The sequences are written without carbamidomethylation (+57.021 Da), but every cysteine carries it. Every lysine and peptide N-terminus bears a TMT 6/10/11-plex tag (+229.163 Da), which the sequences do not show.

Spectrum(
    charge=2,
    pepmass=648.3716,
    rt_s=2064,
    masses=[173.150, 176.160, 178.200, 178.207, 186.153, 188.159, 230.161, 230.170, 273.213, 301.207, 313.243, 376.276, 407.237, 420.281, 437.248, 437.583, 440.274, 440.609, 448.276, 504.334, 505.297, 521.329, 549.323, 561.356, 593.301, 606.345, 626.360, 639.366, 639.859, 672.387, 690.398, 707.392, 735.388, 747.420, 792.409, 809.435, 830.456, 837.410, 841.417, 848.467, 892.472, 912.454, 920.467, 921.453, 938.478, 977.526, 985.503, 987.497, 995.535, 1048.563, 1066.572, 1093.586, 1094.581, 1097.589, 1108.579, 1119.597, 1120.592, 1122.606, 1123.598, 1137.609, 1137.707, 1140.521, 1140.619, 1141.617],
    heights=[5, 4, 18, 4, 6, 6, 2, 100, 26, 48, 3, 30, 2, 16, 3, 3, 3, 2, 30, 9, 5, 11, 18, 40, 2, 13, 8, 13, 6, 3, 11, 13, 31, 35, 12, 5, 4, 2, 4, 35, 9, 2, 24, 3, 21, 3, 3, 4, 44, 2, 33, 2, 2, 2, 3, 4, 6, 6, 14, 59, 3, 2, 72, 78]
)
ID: AFTGEGQK, confident, 99%
Monoisotopic mass: 1294.7287 Da; Precursor error: -0.0 ppm; Share of listed intensity explained: 59%; Bonds covered: 7 of 7; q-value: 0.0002
Annotation: 376.276 y_1; 504.334 y_2; 561.356 y_3; 690.398 y_4; 747.420 y_5; 848.467 y_6; 995.535 y_7; 301.207 b_1; 448.276 b_2; 549.323 b_3; 606.345 b_4; 735.388 b_5; 792.409 b_6; 920.467 b_7; 672.387 y_4-H2O; 830.456 y_6-H2O; 977.526 y_7-H2O; 273.213 a_1; 420.281 a_2; 521.329 a_3; 707.392 a_5; 892.472 a_7; 639.366 precursor-H2O++; 639.859 precursor-NH3++; 230.170 whole tag

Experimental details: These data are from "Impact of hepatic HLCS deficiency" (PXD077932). Sample source (organism): Mus musculus. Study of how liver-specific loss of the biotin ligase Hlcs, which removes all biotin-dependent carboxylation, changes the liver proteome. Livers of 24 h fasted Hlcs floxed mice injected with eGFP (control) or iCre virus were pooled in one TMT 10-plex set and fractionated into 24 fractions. The sample: run type: fraction series; material: liver; genotype: Hlcs floxed; time: 24 h fasted; tmt mix: eGFP-injected control and iCre-injected Hlcs liver knockout; fraction: 4. Digestion of the proteins employed trypsin. Instrument = Orbitrap Fusion Lumos; fragmentation = HCD.